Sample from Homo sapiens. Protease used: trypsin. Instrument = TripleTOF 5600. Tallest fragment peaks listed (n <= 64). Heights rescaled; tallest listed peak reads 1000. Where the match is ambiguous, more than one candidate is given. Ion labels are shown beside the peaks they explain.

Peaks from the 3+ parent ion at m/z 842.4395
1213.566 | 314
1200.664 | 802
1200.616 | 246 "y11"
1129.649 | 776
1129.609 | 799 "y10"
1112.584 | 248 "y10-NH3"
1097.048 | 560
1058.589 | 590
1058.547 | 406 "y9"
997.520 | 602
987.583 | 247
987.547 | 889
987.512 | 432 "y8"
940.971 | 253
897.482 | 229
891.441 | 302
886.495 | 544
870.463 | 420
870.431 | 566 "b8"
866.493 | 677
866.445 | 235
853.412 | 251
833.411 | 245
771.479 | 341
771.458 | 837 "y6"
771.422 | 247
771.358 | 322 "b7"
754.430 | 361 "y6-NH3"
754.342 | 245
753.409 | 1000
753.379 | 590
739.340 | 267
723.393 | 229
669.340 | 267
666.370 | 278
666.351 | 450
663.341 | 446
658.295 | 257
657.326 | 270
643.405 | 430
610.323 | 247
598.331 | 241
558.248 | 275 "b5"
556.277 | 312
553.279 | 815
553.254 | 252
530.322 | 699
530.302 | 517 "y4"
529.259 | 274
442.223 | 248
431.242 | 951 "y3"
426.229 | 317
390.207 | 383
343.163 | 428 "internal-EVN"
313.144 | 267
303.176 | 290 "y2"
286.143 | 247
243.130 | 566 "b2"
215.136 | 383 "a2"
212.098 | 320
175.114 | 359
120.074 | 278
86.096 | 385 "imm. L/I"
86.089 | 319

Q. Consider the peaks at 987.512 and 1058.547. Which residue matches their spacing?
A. The gap comes to 71.035. The residue that fits is alanine (A), residue mass 71.037.

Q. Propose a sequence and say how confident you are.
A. LEEGEVNVLDNLAAATDQLVQQR
Probability correct: 99%

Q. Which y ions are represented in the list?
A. y2, y3, y4, y6, y8, y9, y10 and y11.

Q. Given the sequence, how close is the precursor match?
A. Error in ppm: +7.8 (calculated m/z 842.4329).

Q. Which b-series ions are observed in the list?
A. b2, b5, b7 and b8.